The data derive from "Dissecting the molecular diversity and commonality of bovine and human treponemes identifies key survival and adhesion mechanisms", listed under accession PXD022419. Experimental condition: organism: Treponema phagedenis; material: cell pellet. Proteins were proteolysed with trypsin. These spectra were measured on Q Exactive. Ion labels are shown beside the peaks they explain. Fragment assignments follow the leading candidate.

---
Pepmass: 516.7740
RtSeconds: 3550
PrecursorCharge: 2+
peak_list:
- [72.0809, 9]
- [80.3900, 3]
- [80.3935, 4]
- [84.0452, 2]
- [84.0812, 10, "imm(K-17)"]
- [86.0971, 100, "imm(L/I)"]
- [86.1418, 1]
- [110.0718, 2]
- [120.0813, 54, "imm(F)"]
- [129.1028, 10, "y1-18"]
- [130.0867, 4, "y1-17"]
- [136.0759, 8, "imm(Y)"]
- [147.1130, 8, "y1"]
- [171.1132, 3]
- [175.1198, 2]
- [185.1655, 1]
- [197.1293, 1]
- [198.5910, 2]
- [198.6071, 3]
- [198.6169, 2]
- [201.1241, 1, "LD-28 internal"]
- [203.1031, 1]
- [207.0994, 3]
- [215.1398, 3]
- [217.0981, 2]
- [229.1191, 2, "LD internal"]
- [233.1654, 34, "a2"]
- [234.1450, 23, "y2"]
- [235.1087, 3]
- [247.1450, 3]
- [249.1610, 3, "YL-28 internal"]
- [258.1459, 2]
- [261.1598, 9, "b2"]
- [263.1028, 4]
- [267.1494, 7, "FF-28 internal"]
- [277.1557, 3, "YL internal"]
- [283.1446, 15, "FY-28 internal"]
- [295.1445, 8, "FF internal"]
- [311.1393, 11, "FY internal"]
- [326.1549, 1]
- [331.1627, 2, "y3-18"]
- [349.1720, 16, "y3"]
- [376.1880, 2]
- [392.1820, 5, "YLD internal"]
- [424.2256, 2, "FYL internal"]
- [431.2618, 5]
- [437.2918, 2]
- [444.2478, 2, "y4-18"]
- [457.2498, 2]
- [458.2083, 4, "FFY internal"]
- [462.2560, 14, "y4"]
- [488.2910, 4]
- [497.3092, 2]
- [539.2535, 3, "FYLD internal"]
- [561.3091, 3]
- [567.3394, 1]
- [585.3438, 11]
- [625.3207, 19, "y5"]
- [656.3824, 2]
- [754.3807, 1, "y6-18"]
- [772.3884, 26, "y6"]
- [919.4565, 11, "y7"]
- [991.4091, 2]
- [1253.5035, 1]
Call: IFFYLDSK (prob. 99%)
Mods: none
Calculated mass: 1031.5328 Da
Share of listed intensity explained: 82%
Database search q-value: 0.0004